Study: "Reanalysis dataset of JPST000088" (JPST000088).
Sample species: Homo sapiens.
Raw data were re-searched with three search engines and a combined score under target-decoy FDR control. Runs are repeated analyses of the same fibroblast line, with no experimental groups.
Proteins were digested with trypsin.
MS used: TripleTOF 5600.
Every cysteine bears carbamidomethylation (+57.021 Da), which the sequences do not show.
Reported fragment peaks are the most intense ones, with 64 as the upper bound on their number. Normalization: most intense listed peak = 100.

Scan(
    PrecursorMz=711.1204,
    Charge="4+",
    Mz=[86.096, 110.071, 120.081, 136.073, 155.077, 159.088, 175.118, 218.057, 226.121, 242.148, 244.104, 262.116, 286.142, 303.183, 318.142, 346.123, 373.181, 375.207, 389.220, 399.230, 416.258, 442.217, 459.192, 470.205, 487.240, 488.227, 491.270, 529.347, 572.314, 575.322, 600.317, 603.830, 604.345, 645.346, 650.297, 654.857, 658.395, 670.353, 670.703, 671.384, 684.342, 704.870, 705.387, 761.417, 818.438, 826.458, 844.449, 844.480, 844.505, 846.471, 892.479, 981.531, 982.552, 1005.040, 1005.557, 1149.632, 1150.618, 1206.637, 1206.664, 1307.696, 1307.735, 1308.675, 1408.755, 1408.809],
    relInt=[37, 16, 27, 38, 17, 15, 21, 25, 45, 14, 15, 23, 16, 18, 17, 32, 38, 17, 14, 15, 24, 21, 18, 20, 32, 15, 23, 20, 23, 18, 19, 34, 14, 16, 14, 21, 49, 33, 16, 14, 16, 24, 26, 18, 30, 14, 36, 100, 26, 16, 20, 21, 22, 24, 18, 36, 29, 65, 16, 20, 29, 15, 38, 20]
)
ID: GCQLLVYPGAFNLTTGPAHWELLQR
Reliability: high
PTMs: only the fixed ones
Monoisotopic mass: 2840.4432 Da
Mass error: +3.3 ppm
Cleavages seen: 15 of 24
Source protein: Omega-amidase NIT2 (NIT2, Q9NQR4)
Protein positions: 169-193
Species: Homo sapiens
What each peak is: 86.10 -> L/I immonium, 110.07 -> H immonium, 120.08 -> F immonium, 136.07 -> Y immonium, 175.12 -> y1, 218.06 -> b2, 226.12 -> int PGA, 303.18 -> y2, 346.12 -> b3, 375.21 -> int FNL, 399.23 -> y3-NH3, 416.26 -> y3, 491.27 -> y7^2, 529.35 -> y4, 575.32 -> y9^2, 600.32 -> int PGAFNL, 603.83 -> y10^2, 645.35 -> y11-H2O^2, 658.40 -> y5, 704.87 -> y12^2, 761.42 -> y13^2, 818.44 -> y14^2, 826.46 -> y6-H2O, 844.48 -> y6, 981.53 -> y7, 1149.63 -> y9, 1206.64 -> y10, 1307.70 -> y11, 1408.76 -> y12